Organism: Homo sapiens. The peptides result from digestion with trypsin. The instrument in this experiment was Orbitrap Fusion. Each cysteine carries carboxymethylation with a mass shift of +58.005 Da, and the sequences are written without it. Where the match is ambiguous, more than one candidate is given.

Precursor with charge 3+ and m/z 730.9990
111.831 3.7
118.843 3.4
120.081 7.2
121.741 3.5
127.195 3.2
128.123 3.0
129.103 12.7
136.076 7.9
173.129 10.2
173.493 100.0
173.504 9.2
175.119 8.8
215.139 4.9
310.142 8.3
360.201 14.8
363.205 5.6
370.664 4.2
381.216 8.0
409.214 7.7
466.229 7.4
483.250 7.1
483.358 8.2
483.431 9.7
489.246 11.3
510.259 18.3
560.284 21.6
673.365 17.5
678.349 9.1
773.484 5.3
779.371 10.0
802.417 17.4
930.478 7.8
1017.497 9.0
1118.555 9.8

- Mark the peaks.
  - y1, 175.119
- y3, 360.201
- y4, 489.246
- y5, 560.284
- y6, 673.365
- y7, 802.417
- y8, 930.478
- y9, 1017.497
- y10, 1118.555
- b3, 310.142
- b4, 409.214
- b5, 510.259
- b7-H2O, 678.349
- a4, 381.216

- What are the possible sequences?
  1) [Gln->pyro-Glu]-QPTVTSVCSETSQELAEGQR, probability 0.99

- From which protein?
  PDZ and LIM domain protein 5 (PDLIM5, Q96HC4), residues 206 to 225.

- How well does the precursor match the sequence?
  The calculated m/z comes out at 730.9988, for an error of +0.2 ppm.